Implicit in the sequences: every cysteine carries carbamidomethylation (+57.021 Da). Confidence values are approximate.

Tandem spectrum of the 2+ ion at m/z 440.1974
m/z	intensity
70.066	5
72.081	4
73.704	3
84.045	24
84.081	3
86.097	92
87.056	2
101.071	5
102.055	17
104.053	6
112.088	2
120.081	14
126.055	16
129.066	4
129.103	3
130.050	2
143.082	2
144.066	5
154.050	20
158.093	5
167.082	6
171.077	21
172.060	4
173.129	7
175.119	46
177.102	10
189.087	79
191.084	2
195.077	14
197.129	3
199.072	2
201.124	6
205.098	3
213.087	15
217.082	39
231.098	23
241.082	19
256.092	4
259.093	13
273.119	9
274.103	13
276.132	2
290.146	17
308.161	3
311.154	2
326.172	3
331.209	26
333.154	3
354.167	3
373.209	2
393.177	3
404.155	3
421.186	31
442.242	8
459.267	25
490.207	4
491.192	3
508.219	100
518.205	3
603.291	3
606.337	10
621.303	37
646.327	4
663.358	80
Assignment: EELSMDR
Confidence: almost certain
PTMs: none | Formula: C34H58N10O15S | Theoretical neutral mass: 878.3804 Da | Error: -0.2 ppm | Bond coverage: 5 of 6 | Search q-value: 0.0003 | Protein: Fructan beta-(2,6)-fructosidase (sacC, D8DUL1) | Location: 499-505 | Neutral mass: 878.380 Da
Assignments:
84.045,imm. E-18
86.097,imm. L/I
102.055,a1
104.053,imm. M
112.088,imm. R-17
158.093,y1-17
173.129,internal LS-28
175.119,y1
201.124,internal LS
231.098,a2
241.082,b2-18
259.093,b2
273.119,y2-17
290.146,y2
311.154,y5^2+
354.167,b3-18
421.186,y3
490.207,y4-18
491.192,y4-17
508.219,y4
603.291,y5-18
621.303,y5
Another precursor seems to contribute: SEGFQGVR [z=2] - b2 217.082, b3 274.103, y3 331.209, y4 459.267, y5 606.337, y6 663.358

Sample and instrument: Source organism: Segatella baroniae B14. Sample details: strain: B14; material: cells; medium: M2-B. The protease used was trypsin. Mass spectrometer: Q Exactive HF. Fragmentation method: HCD.